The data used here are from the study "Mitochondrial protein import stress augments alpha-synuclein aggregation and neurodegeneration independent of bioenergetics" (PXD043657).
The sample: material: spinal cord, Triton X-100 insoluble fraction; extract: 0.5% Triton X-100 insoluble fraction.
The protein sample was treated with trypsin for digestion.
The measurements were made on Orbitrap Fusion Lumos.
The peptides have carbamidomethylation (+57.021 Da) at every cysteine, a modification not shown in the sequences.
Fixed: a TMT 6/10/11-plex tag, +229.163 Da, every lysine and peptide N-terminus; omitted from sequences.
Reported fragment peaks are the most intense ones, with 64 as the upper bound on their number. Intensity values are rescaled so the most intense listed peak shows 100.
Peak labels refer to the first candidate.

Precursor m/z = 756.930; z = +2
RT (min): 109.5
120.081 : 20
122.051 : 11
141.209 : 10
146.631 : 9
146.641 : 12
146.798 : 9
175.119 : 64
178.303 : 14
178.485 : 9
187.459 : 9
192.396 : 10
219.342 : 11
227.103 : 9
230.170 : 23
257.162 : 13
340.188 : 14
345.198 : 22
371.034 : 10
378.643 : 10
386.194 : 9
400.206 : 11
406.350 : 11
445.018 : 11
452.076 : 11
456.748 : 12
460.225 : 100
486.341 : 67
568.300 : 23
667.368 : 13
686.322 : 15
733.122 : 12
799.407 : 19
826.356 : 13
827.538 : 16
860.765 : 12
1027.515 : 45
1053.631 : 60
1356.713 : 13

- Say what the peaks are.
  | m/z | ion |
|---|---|
| 175.119 | y1 +R |
| 486.341 | y4 +VLV |
| 827.538 | y7 +LID |
| 1053.631 | y9 +PE |
| 345.198 | b1 +D |
| 460.225 | b2 +D |
| 686.322 | b4 +PE |
| 799.407 | b5 +L |
| 1027.515 | b7 +ID |
| 257.162 | y2-NH3 |
| 227.103 | int(PE) |
| 340.188 | int(PEL) |
| 568.300 | int(PELID) |
| 667.368 | int(PELIDV) |
| 230.170 | intact tag |

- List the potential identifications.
  1. DDPELIDVLVR (almost certain, 99%)

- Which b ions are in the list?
  b1, b2, b4, b5 and b7.

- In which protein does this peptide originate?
  Superkiller complex protein 3 (Skic3, F8VPK0), residues 1533 to 1543.

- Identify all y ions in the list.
  y1, y4, y7 and y9.